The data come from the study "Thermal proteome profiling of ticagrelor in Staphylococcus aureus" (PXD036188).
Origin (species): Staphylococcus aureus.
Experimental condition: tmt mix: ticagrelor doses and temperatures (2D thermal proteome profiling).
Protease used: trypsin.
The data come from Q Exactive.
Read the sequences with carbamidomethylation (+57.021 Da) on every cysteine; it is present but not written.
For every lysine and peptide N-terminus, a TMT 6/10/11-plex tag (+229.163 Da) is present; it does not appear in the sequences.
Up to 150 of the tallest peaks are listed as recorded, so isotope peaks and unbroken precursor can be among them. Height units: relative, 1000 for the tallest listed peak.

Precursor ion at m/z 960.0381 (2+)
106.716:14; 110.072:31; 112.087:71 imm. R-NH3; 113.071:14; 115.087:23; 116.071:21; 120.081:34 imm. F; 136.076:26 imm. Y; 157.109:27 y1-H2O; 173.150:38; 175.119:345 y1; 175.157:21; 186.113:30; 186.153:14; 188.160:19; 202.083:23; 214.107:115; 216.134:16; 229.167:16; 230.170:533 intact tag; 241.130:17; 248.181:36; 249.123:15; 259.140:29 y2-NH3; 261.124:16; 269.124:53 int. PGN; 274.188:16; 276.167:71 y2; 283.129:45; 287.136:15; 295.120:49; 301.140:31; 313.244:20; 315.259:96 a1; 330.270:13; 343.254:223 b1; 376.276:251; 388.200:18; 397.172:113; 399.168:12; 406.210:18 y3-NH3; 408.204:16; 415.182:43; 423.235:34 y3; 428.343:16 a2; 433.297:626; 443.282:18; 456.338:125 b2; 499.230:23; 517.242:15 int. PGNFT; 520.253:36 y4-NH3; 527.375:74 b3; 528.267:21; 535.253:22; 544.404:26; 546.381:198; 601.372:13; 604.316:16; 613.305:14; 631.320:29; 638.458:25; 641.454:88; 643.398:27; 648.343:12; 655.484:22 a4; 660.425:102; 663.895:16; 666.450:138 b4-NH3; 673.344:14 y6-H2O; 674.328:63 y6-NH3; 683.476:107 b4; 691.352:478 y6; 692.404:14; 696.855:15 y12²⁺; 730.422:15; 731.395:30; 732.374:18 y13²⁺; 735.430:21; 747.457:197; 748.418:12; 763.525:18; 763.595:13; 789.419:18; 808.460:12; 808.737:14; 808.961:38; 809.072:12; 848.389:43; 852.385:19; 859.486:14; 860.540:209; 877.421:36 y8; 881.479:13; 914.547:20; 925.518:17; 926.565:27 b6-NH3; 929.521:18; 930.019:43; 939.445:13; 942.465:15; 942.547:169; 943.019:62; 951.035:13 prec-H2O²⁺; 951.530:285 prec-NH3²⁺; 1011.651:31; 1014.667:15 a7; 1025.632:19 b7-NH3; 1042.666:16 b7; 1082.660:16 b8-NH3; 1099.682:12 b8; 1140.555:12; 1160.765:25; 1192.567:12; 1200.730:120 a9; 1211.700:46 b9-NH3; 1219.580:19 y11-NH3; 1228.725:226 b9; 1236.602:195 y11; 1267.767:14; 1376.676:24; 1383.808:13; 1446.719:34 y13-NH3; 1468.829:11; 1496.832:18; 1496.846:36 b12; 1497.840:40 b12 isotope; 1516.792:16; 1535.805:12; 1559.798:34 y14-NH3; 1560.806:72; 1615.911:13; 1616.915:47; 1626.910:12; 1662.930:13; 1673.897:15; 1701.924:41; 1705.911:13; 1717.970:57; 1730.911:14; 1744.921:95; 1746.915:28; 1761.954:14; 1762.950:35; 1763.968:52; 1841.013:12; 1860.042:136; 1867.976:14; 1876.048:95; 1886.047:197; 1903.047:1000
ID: IIARPYVGEPGNFTR
Assignment confidence: 0.99
PTMs: only the fixed ones
Formula: C85[13C]4H140N23[15N]O23
Monoisotopic mass: 1918.0628 Da
Error: -0.6 ppm
Share of listed intensity explained: 41%
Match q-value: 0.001
Protein's organism: Staphylococcus aureus
Order not shown by the fragments: P5-V7, P10-N12